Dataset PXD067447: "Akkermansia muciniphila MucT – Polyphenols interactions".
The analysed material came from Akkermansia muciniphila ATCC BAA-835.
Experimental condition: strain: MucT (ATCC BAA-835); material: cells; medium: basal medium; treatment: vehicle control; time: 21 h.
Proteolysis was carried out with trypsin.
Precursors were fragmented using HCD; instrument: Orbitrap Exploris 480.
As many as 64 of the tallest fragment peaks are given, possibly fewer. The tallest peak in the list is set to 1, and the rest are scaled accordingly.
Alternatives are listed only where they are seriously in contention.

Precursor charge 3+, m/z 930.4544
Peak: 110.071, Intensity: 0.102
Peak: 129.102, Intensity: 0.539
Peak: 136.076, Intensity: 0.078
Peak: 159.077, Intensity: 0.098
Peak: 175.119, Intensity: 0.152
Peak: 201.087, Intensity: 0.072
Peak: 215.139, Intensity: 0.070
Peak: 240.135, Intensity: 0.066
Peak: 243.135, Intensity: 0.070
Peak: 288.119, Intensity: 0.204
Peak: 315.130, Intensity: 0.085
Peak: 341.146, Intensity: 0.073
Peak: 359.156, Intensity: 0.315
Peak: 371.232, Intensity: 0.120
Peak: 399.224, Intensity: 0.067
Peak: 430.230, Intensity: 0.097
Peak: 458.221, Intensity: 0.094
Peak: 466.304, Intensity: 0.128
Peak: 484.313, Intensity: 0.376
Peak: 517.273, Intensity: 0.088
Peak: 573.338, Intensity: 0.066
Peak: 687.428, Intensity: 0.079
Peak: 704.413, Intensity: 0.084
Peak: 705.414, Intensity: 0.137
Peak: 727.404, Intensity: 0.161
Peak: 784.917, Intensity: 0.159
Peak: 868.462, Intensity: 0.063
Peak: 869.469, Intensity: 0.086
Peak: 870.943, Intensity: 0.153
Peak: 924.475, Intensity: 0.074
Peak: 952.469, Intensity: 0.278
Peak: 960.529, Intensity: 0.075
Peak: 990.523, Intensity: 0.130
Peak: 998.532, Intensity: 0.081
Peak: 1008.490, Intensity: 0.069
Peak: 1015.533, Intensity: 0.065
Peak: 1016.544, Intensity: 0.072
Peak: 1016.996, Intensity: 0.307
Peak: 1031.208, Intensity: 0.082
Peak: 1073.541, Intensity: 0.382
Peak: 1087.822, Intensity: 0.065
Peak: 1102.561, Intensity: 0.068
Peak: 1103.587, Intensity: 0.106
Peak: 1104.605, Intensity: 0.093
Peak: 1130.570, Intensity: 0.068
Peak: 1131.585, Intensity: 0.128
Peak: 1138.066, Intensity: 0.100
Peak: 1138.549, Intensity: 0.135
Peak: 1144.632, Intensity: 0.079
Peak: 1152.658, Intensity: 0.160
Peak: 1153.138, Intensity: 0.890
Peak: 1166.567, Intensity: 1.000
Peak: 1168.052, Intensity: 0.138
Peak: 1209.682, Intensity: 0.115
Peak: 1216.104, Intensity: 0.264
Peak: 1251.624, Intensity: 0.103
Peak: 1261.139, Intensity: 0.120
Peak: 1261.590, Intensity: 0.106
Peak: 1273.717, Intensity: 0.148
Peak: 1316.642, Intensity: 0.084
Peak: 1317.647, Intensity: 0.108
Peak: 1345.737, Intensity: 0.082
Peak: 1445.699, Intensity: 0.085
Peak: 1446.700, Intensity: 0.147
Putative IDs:
- TGEAVGEIEYGDDVAELSILREHMR [0.75]
- TGEAVGEIEYGDDVAELSLLREHMR [0.20]
Leucine and isoleucine cannot be told apart here.
Peak identities, assuming the first: 175.119 [y1+], 727.404 [y12++], 784.917 [y13++], 870.943 [y15++], 952.469 [y16++], 1016.996 [y17++], 1073.541 [y18++], 1138.066 [y19++], 1166.567 [y20++], 1216.104 [y21++], 1251.624 [y22++], 159.077 [b2+], 288.119 [b3+], 359.156 [b4+], 458.221 [b5+], 1008.490 [y17-NH3++], 341.146 [b4-H2O+], 430.230 [a5+], 201.087 [int. EA], 215.139 [int. EI-CO], 243.135 [int. EI], 399.224 [int. VGEI], 110.071 [immonium H], 136.076 [immonium Y]